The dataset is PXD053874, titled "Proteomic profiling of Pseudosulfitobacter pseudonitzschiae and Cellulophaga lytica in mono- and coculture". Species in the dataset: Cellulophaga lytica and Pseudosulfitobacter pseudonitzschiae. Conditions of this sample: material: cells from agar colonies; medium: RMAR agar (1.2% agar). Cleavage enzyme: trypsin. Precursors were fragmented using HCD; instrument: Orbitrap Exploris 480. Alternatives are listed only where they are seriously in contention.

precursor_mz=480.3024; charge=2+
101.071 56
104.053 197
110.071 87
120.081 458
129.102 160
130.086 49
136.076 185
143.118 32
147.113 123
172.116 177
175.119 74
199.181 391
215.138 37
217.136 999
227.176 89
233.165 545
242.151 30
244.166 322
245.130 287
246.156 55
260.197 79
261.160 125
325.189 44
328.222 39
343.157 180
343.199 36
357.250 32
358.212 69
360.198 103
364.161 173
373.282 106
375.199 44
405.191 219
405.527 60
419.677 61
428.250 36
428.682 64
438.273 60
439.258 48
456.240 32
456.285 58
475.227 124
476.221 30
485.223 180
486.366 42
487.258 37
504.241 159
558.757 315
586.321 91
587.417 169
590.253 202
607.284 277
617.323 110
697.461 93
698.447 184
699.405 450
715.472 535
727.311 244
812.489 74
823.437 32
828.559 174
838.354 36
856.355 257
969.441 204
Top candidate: MIQTILLK
Assignment confidence: 0.99
Modified residues: none
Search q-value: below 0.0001
Protein: 2-alkenal reductase (Celly_2842, F0RBK9)
Taxon: Cellulophaga lytica
Ion assignments:
  101.07 immonium Q
  104.05 immonium M
  129.10 y1-H2O+
  130.09 y1-NH3+
  147.11 y1+
  217.14 a2+
  245.13 b2+
  260.20 y2+
  325.19 internal IQT-H2O
  328.22 internal TIL
  343.20 internal IQT
  373.28 y3+
  456.29 internal IQTI
  486.37 y4+
  587.42 y5+
  697.46 y6-H2O+
  698.45 y6-NH3+
  715.47 y6+
  828.56 y7+